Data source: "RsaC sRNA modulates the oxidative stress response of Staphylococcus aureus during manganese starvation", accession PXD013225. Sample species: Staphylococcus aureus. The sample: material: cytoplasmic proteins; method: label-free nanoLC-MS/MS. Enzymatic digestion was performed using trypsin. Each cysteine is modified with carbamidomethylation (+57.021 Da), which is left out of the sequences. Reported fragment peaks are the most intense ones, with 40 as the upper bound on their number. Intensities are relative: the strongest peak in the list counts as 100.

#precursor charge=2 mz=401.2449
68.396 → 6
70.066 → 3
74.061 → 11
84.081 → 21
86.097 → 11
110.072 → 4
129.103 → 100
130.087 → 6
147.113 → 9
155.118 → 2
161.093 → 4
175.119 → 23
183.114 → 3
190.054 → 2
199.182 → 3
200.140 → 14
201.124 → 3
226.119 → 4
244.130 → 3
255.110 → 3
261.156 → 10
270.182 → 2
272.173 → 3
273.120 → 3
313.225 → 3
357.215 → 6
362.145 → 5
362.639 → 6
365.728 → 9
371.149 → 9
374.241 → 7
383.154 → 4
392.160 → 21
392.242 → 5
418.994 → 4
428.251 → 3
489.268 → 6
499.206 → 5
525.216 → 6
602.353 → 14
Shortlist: {"AKIDINK": 0.99}
Modifications: none; Formula: C35H64N10O11; Monoisotopic mass: 800.4756 Da; Mass error: -0.4 ppm; Share of listed intensity explained: 63%; Bonds covered: 6 of 6; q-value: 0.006
Assignments:
| m/z | ion |
|---|---|
| 84.081 | imm. K-NH3 |
| 86.097 | imm. L/I |
| 129.103 | y1-H2O |
| 130.087 | y1-NH3 |
| 147.113 | y1 |
| 183.114 | b2-NH3 |
| 200.140 | b2 |
| 244.130 | y2-NH3 |
| 261.156 | y2 |
| 313.225 | b3 |
| 357.215 | y3-NH3 |
| 365.728 | y6++ |
| 374.241 | y3 |
| 392.242 | precursor-H2O++ |
| 428.251 | b4 |
| 489.268 | y4 |
| 602.353 | y5 |